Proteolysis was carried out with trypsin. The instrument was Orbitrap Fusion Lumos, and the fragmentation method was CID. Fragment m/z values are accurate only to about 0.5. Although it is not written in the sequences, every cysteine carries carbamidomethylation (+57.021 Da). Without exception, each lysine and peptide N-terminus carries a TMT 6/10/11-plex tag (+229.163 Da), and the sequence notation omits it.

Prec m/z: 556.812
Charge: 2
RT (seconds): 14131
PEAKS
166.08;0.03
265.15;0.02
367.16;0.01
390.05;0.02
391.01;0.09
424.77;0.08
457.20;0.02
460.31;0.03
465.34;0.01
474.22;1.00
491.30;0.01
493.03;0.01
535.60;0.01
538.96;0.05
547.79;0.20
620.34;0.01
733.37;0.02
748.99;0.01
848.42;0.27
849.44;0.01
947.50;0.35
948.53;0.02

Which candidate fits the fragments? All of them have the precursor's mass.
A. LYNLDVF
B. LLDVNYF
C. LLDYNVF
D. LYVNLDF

A (LYNLDVF). Matches (b and y ions) = 7 for A, 2 for B, 4 for C and 2 for D.

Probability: 0.98
Ions assigned: 166.08 y1 | 265.15 y2 | 547.79 parent-H2O++ | 620.34 b3 | 733.37 b4 | 848.42 b5 | 849.44 b5 M+1 | 947.50 b6 | 948.53 b6 M+1